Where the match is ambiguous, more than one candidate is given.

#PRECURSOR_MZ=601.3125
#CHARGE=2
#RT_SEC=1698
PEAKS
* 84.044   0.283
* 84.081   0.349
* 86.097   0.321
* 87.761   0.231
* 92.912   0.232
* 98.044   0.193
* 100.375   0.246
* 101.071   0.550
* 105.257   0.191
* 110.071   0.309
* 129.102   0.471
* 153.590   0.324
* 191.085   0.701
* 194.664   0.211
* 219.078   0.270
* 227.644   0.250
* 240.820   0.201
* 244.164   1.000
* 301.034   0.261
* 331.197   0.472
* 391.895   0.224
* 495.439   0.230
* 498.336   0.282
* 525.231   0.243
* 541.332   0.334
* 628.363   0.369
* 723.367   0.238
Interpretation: M(+15.99)AQNLSPISPK - 99%
Modified residues: oxidation on M1; Monoisotopic mass: 1200.6173 Da; Error: -5.7 ppm; Intensity explained: 57%; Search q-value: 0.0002; From protein: Uncharacterized protein (NITMOv2_4842, A0A0K2GJS9); Position in protein: 480-490; Species: Nitrospira moscoviensis; Observed mass: 1200.610 Da; Order not fixed by the main ion series: M1-A2, Q3-L5, P7-I8, P10-K11
Peak assignments:
244.164: y2
331.197: y3
541.332: y5
628.363: y6
219.078: b2
129.102: y1-H2O
191.085: a2
84.044: immonium Q-NH3
84.081: immonium K-NH3
86.097: immonium L/I
101.071: immonium Q

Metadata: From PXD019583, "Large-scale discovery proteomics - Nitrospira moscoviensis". The sample analysed here came from Nitrospira moscoviensis. The protease here was trypsin. The experiment used Q Exactive as its mass spectrometer.